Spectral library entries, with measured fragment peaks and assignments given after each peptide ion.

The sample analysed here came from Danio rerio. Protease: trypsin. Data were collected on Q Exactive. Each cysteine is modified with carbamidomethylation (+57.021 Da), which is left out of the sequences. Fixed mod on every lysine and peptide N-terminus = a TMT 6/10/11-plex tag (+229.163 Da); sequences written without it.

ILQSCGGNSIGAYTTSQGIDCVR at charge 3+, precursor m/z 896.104
136.076 93 immonium Y
175.120 35 y(1)
226.472 20
230.171 29 cleaved tag
301.141 20
343.254 36 b(1)
434.218 100 y(3)
456.339 95 b(2)
549.244 26 y(4)
564.787 22
584.396 89 b(3)
671.429 35 b(4)
719.351 34 y(6)
804.470 22
830.380 26 y(7)-NH3
831.464 26 b(5)
888.480 38 b(6)
934.440 26 y(8)
1035.489 30 y(9)
1128.556 25 b(9)-H2O
1136.530 72 y(10)
1146.578 29 b(9)
1299.597 25 y(11)
1427.660 24 y(13)
1428.659 30 y(13) 13C
1540.719 27
How sure: secure

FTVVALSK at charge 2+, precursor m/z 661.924
102.056 3
110.072 3
120.081 11 immonium F
173.129 3 internal TV-CO
173.150 8
175.119 4
175.156 8
186.153 9
188.160 7
201.124 6 internal TV
229.167 4
230.170 100 cleaved tag
248.181 4
300.192 2 internal TVV
301.207 2
315.261 3
330.269 2
343.254 10
349.244 15 a(1)
376.187 2
376.276 28 y(1)
377.239 25 b(1)
434.262 7
450.292 3 a(2)
456.339 3
460.277 4 b(2)-H2O
463.308 23 y(2)
478.287 30 b(2)
549.361 8 a(3)
559.344 7 b(3)-H2O
576.393 14 y(3)
577.355 34 b(3)
647.429 32 y(4)
676.423 27 b(4)
746.499 19 y(5)
747.458 27 b(5)
779.418 3
845.566 7 y(6)
860.546 10 b(6)
946.617 10 y(7)
1165.716 8
1166.719 11
1168.726 8
How sure: secure